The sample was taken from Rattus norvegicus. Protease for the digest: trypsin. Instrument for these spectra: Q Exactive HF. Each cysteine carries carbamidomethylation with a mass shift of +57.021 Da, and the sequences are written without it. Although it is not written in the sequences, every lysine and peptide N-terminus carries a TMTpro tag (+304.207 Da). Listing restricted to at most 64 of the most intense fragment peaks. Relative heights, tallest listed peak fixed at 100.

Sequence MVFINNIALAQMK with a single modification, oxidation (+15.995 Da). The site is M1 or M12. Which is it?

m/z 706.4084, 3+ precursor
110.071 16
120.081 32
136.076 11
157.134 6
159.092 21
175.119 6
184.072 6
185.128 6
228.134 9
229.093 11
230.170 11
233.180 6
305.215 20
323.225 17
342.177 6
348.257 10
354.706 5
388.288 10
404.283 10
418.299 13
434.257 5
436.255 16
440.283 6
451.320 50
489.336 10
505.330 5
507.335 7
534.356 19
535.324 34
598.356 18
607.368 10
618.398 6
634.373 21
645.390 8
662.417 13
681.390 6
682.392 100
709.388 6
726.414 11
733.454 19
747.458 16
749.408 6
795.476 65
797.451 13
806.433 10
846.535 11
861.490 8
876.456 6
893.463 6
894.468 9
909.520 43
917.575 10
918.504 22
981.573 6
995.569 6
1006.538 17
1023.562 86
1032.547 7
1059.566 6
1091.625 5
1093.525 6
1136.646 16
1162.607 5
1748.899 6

So it is M12: MVFINNIALAQM(+15.99)K. A modification at M12 accounts for b3 at 682.392, b4 at 795.476 and b6 at 1023.562, whereas one at M1 does not.

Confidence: 0.99
Peaks accounted for:
immonium F 120.081
internal IA-CO 157.134
internal IA 185.128
internal IN 228.134
internal NN 229.093
whole tag 305.215
internal INN 342.177
b1 436.255
y1 451.320
y2-CH4SO 534.356
b2 535.324
y2 598.356
y3-CH4SO 662.417
b3 682.392
y3-NH3 709.388
y3 726.414
y4-CH4SO 733.454
b4 795.476
y4 797.451
y5-CH4SO 846.535
b5 909.520
y6-CH4SO 917.575
y6 981.573
a6 995.569
b6-NH3 1006.538
b6 1023.562
b7 1136.646